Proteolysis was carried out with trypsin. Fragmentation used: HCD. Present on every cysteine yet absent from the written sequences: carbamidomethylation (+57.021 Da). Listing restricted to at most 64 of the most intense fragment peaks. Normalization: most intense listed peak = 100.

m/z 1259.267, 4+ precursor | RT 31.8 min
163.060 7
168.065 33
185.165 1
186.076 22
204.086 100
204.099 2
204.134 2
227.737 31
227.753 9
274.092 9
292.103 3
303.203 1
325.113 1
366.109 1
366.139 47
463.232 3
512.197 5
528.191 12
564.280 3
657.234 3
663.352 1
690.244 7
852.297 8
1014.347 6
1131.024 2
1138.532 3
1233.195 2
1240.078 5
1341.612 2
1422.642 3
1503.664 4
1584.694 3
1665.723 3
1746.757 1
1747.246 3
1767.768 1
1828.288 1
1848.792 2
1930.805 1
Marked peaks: no ion series assigned
Putative peptide: unidentified
Observed mass: 5033.039 Da